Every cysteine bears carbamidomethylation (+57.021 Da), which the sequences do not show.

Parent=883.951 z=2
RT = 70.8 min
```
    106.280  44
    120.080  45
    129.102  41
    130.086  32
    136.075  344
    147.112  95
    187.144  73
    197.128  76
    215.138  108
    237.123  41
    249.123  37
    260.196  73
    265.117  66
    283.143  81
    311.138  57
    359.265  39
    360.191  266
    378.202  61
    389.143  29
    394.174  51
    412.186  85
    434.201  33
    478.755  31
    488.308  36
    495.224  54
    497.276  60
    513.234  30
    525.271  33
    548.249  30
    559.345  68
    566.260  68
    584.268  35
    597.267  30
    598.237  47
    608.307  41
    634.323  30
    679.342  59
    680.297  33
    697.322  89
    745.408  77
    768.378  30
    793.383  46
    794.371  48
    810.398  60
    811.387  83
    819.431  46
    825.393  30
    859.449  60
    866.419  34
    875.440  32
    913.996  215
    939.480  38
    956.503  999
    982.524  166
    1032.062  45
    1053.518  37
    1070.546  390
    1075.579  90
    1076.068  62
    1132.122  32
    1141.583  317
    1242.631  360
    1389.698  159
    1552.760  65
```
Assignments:
y1 147.112
y2 260.196
y3 359.265
y4 488.308
y5 559.345
y7 745.408
y8 859.449
y9 956.503
y9^2 478.755
y10 1070.546
y11 1141.583
y12 1242.631
y13 1389.698
y14 1552.760
b2 215.138
b3 378.202
b4 525.271
y1-H2O 129.102
y1-NH3 130.086
y9-NH3 939.480
y10-NH3 1053.518
y14-NH3^2 768.378
b2-H2O 197.128
b3-H2O 360.191
b5-H2O 608.307
b6-H2O 679.342
b7-H2O 793.383
b7-NH3 794.371
a2 187.144
a4 497.276
prec-NH3^2 875.440
internal TY-CO 237.123
internal FT 249.123
internal TY 265.117
internal YF-CO 283.143
internal YF 311.138
internal TYF-H2O 394.174
internal TYF 412.186
internal FTAN 434.201
internal TYFT 513.234
F immonium 120.080
Y immonium 136.075
First choice: ITYFTANPNGEAEVIK [0.99]
Modified residues: none | Formula: C80H123N19O26 | Calculated monoisotopic mass: 1765.8887 Da | Intensity explained: 78% | Bonds covered: 13 of 15 | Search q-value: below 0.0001 | Precursor neutral mass: 1765.887 Da | Stretches of unproven order: I1-T2, G10-E11

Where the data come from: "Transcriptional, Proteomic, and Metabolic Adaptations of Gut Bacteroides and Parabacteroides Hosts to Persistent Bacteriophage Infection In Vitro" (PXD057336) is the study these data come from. Enzyme used for proteolysis: trypsin. MS instrument: Orbitrap Exploris 480 | fragmentation: HCD.